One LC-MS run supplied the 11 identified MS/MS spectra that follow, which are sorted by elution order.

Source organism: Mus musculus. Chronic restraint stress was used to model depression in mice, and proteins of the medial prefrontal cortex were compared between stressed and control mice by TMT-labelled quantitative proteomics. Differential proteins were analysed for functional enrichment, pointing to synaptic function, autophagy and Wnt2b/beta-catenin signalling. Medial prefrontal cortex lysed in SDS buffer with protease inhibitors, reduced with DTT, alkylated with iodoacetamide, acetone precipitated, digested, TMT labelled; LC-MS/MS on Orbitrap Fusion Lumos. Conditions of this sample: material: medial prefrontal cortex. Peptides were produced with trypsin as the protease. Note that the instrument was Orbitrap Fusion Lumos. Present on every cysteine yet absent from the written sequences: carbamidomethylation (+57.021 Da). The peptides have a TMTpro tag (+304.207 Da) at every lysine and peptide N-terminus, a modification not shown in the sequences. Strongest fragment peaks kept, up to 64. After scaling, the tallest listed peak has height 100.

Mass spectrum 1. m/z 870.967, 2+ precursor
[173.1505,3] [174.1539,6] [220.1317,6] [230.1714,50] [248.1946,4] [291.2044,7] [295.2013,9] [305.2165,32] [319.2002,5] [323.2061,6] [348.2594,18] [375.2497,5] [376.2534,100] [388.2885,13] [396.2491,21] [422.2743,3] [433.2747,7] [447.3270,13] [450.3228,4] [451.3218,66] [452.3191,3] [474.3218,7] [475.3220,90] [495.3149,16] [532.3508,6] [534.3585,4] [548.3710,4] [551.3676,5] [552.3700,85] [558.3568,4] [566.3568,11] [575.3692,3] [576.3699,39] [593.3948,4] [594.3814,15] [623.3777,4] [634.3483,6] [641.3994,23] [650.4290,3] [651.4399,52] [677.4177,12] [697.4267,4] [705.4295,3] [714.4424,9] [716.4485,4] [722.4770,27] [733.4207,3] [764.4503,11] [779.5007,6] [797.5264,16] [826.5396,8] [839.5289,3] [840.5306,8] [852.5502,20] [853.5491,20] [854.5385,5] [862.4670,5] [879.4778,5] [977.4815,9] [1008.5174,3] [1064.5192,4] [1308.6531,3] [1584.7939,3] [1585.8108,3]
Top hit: QSNVEDSPEK
ID confidence: high, 90%
Next best: -
Explained peaks:
y1: 451.32
y3: 677.42
y4: 764.45
y5: 879.48
y6: 1008.52
y9: 1308.65
b1: 433.27
b3: 634.35
b4: 733.42
b5: 862.47
b6: 977.48
b7: 1064.52
cleaved tag: 305.22

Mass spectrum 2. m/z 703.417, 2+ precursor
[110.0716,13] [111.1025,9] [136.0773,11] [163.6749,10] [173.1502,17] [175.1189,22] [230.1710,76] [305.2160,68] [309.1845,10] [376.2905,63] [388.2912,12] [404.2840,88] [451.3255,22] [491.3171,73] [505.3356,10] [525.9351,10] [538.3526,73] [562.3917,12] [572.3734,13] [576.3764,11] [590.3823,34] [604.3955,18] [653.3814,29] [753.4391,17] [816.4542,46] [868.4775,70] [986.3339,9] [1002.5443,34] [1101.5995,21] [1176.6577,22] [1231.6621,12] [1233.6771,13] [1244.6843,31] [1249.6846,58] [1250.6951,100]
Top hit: VSVYDSK
ID confidence: very high, 99%
Next best: -
Explained peaks:
y1: 451.33
y2: 538.35
y3: 653.38
y4: 816.45
y6: 1002.54
b1: 404.28
b2: 491.32
b3: 590.38
b4: 753.44
b5: 868.48
b3-H2O: 572.37
a1: 376.29
a3: 562.39
Imm-Y: 136.08
cleaved tag: 305.22

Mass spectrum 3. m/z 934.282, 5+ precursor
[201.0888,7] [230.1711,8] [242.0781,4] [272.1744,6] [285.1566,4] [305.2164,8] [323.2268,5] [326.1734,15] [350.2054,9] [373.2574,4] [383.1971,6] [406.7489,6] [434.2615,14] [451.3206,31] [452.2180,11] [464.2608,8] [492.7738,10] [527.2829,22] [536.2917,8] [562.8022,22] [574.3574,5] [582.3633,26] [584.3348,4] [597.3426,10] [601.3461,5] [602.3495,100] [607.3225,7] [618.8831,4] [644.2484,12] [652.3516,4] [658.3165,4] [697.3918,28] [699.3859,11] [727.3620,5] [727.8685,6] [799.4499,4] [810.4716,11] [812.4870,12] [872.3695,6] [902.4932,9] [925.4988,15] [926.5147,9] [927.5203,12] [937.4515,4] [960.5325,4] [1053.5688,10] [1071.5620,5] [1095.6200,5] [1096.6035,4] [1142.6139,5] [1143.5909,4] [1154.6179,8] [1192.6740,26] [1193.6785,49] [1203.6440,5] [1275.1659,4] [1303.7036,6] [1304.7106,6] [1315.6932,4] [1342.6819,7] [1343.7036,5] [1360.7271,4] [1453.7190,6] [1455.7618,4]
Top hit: EPAPLNGSAAELPATKEENQTGPTTTPSDTQDLDMK
ID confidence: high, 90%
Next best: -
Explained peaks:
y1: 451.32
y2: 582.36
y3: 697.39
y4: 810.47
y5: 925.50
y6: 1053.57
y6 2+: 527.28
y7: 1154.62
y10: 1453.72
y10 2+: 727.36
b1: 434.26
b3: 602.35
b5: 812.49
b6: 926.51
b3-H2O: 584.33
a3: 574.36
AE internal: 201.09
LNG internal: 285.16
PATKEE internal: 960.53
cleaved tag: 305.22
y10 2+ isotope: 727.87

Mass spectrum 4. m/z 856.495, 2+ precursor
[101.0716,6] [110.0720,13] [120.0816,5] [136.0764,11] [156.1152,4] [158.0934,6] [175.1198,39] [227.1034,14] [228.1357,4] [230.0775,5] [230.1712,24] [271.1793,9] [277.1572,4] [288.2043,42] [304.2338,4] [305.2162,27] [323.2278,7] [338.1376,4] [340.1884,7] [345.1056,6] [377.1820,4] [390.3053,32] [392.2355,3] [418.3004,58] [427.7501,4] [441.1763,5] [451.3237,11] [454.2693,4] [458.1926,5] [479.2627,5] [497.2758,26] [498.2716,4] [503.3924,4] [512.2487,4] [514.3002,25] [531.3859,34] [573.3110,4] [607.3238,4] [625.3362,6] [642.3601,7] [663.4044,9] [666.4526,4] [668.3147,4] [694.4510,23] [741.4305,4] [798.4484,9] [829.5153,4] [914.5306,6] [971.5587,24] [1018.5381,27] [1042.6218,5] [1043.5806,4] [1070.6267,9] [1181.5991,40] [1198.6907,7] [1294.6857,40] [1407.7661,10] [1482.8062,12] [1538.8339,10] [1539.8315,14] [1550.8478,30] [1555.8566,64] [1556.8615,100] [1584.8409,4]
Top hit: LIYYGGVQPEIR
ID confidence: very high, 99%
Next best: -
Explained peaks:
y1: 175.12
y2: 288.20
y4: 514.30
y5: 642.36
y6: 741.43
y7: 798.45
y9: 1018.54
y10: 1181.60
y11: 1294.69
b1: 418.30
b2: 531.39
b3: 694.45
b5: 914.53
b6: 971.56
b7: 1070.63
b8: 1198.69
y1-NH3: 158.09
y2-NH3: 271.18
y4-NH3: 497.28
y5-NH3: 625.34
b10-NH3: 1407.77
a1: 390.31
a2: 503.39
a3: 666.45
PE internal: 227.10
VQ internal: 228.14
IY internal: 277.16
PEI internal: 340.19
YGGV internal: 377.18
YYGG internal: 441.18
Imm-Q: 101.07
Imm-Y: 136.08
cleaved tag: 305.22

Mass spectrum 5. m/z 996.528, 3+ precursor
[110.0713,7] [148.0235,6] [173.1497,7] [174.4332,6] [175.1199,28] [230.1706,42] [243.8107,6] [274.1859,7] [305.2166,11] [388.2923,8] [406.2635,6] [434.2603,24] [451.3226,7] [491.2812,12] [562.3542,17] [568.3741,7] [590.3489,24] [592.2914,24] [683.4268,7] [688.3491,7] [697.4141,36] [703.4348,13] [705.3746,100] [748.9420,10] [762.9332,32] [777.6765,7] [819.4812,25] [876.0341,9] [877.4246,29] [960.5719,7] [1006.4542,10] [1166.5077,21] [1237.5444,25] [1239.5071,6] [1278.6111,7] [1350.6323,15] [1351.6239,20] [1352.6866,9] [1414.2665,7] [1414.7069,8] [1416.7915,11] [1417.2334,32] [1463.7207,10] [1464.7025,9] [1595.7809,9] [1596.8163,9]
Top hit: EGVLKEEMLLACEGDIGTCVR
ID confidence: very high, 99%
Next best: -
Explained peaks:
y1: 175.12
y2: 274.19
y5: 592.29
y6: 705.37
y8: 877.42
y9: 1006.45
y10: 1166.51
y11: 1237.54
y12: 1350.63
y13: 1463.72
b1: 434.26
b2: 491.28
b3: 590.35
b4: 703.43
b5 2+: 568.37
b7 2+: 697.41
b8 2+: 762.93
b9 2+: 819.48
b10 2+: 876.03
y6-NH3: 688.35
a1: 406.26
a3: 562.35
cleaved tag: 305.22
y12 isotope: 1351.62

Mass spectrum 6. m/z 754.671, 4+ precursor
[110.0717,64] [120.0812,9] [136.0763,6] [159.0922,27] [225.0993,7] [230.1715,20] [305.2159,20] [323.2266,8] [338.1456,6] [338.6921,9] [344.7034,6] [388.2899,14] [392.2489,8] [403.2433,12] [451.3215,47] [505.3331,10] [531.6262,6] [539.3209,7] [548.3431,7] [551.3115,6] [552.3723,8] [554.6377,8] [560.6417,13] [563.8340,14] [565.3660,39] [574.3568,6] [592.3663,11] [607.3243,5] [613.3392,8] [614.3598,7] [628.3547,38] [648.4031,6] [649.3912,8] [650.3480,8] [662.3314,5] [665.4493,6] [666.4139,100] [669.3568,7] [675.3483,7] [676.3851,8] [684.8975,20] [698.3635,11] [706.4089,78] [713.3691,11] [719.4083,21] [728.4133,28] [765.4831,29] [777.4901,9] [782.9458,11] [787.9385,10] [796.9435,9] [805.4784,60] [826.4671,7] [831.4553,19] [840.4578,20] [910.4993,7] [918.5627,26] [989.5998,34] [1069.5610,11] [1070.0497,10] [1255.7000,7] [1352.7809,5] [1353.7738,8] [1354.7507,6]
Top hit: SLSNVIAHEISHSWTGNLVTNK
ID confidence: very high, 99%
Next best: -
Explained peaks:
y1: 451.32
y2: 565.37
y3: 666.41
y4: 765.48
b1: 392.25
b2: 505.33
b3: 592.37
b4: 706.41
b5: 805.48
b6: 918.56
b7: 989.60
b8 2+: 563.83
b9: 1255.70
b9 2+: 628.35
b10 2+: 684.90
b11 2+: 728.41
b12 2+: 796.94
b12 3+: 531.63
b13 2+: 840.46
b13 3+: 560.64
b17 2+: 1069.56
b17 3+: 713.37
y2-NH3: 548.34
y3-H2O: 648.40
y3-NH3: 649.39
b3-H2O: 574.36
b10-NH3 2+: 676.39
b11-H2O 2+: 719.41
b12-H2O 2+: 787.94
b13-H2O 2+: 831.46
SH internal: 225.10
AHE internal: 338.15
Imm-H: 110.07
Imm-W: 159.09
cleaved tag: 305.22

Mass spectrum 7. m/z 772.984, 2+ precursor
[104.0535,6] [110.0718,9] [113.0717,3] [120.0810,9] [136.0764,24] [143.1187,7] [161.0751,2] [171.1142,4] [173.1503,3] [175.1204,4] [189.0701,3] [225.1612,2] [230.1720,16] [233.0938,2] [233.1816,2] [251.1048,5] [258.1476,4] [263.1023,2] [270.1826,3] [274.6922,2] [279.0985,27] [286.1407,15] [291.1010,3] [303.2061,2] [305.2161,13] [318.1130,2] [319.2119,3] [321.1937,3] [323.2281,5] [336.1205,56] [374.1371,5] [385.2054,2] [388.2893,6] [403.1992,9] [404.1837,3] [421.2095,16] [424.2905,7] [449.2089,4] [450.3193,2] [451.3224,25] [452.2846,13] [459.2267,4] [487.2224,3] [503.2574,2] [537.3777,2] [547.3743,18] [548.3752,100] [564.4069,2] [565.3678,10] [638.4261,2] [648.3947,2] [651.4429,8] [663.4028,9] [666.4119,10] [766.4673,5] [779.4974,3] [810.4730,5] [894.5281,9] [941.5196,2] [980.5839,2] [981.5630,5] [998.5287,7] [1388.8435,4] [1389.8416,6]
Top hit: FLTIDSIK
ID confidence: very high, 99%
Next best: -
Explained peaks:
y1: 451.32
y2: 564.41
y3: 651.44
y4: 766.47
b1: 452.28
b2: 565.37
b3: 666.41
b4: 779.50
b5: 894.53
b6: 981.56
y2-NH3: 547.37
a1: 424.29
a2: 537.38
a3: 638.43
Imm-F: 120.08
cleaved tag: 305.22

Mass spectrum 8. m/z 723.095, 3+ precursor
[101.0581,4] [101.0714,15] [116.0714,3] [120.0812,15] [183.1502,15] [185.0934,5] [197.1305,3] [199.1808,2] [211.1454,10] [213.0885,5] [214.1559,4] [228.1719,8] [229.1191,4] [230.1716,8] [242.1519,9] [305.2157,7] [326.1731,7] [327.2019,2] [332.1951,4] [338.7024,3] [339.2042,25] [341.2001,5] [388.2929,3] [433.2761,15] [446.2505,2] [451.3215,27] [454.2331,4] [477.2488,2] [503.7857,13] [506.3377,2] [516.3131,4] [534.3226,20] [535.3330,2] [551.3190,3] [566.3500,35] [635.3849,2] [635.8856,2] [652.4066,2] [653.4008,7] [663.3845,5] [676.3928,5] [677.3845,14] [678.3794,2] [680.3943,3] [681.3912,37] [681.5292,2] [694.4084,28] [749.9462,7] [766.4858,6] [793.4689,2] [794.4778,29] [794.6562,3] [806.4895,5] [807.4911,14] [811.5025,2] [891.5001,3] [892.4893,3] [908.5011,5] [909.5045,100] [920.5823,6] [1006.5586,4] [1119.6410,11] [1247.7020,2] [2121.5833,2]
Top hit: QTFIDPLQLLQDK
ID confidence: very high, 99%
Next best: -
Explained peaks:
y1: 451.32
y2: 566.35
y3: 694.41
y4: 807.49
y5: 920.58
b1: 433.28
b2: 534.32
b3: 681.39
b4: 794.48
b5: 909.50
b6: 1006.56
b7: 1119.64
b8: 1247.70
y3-H2O: 676.39
y3-NH3: 677.38
y3-H2O 2+: 338.70
b2-H2O: 516.31
b3-H2O: 663.38
b5-H2O: 891.50
a3: 653.40
a4: 766.49
PL-CO internal: 183.15
DP-CO internal: 185.09
PL internal: 211.15
DP internal: 213.09
LQ-CO internal: 214.16
ID internal: 229.12
LQ internal: 242.15
IDP internal: 326.17
PLQ internal: 339.20
DPLQ internal: 454.23
Imm-Q: 101.07
Imm-F: 120.08
cleaved tag: 305.22

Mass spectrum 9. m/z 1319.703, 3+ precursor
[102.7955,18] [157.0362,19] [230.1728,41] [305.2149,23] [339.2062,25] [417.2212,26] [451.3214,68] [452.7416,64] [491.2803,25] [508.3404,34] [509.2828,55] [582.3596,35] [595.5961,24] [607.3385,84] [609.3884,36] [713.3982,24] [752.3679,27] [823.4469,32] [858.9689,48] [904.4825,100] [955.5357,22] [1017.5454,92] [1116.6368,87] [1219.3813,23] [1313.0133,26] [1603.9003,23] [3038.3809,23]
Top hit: SSQPEALVSLTNNAVAFAPLQTLTDEEIMMK
ID confidence: high, 90%
Next best: -
Explained peaks:
y1: 451.32
y2: 582.36
y3: 713.40
y5: 955.54
b3: 607.34
b6: 904.48
b7: 1017.55
b8: 1116.64
PLQ internal: 339.21
cleaved tag: 305.21

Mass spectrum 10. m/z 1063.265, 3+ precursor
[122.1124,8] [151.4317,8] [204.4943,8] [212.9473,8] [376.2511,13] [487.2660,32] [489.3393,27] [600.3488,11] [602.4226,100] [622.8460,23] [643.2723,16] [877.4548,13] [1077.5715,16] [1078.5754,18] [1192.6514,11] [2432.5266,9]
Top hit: ALIPSSQNEVELGELLLSLNYLPSAGR
ID confidence: high, 90%
Next best: -
Explained peaks:
y5: 487.27
y6: 600.35
y8: 877.45
y10: 1077.57
b1: 376.25
b2: 489.34
b3: 602.42
PSSQNE internal: 643.27
y10 isotope: 1078.58

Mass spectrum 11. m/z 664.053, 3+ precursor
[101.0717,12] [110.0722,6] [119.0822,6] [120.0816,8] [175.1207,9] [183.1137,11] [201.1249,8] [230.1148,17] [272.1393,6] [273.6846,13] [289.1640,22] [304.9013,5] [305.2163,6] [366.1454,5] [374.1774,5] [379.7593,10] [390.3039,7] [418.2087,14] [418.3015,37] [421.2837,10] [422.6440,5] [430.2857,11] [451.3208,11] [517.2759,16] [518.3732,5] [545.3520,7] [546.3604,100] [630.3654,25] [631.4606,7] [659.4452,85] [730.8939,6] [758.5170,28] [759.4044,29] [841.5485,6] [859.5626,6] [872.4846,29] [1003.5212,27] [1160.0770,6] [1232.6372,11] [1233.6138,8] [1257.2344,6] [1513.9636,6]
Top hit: IQIVTQMLELVENR
ID confidence: very high, 99%
Next best: -
Explained peaks:
y1: 175.12
y2: 289.16
y3: 418.21
y4: 517.28
y5: 630.37
y6: 759.40
y7: 872.48
y8: 1003.52
y10: 1232.64
b1: 418.30
b2: 546.36
b3: 659.45
b4: 758.52
b5: 859.56
y2-NH3: 272.14
b5-H2O: 841.55
a1: 390.30
VT-H2O internal: 183.11
VT internal: 201.12
TQ internal: 230.11
MLE internal: 374.18
Imm-Q: 101.07
cleaved tag: 305.22